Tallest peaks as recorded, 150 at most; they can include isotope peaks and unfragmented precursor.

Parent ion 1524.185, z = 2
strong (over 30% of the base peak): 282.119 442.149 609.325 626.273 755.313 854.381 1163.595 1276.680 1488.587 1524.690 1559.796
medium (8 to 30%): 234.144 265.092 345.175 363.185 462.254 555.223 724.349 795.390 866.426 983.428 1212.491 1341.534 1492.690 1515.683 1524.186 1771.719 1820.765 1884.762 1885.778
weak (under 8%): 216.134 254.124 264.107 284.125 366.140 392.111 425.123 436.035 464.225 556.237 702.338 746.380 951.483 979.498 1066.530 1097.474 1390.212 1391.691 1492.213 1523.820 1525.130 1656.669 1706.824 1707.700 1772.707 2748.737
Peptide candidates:
1) (cam)-SHC(cam)IAEVENDEM(ox)PADLPSLAADFVESK (60%)
2) SH(cam)C(cam)IAEVENDEM(ox)PADLPSLAADFVESK (15%)
The peaks do not settle the modification site.
Identified fragments under the best match: y2-18 216.134; y2 234.144; a2 254.124; b2-18 264.107; b2 282.119; internal PAD 284.125; y3-18 345.175; y3 363.185; internal DEM(ox) 392.111; b3 442.149; y4 462.254; b4 555.223; y5 609.325; b5 626.273; y6 724.349; b6 755.313; y7 795.390; b7 854.381; y8 866.426; y9 979.498; b8 983.428; y10 1066.530; b9 1097.474; y11 1163.595; b10 1212.491; y12 1276.680; b11 1341.534; y13 1391.691; b12 1488.587; prec-17^2+ 1515.683; prec^2+ 1524.186; prec^2+ iso1 1524.690; y15 1559.796; b14 1656.669; y16 1706.824; b15-64 1707.700; b16-64 1820.765; b16 1884.762; b16 iso1 1885.778

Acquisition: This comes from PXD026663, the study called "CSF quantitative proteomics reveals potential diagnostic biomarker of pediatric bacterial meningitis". The sample is from Homo sapiens. Sample details: material: cerebrospinal fluid. Digestion protease: trypsin. The measurements were made on Q Exactive. Where isotope peaks gave a fragment's charge, it was converted to its singly charged m/z.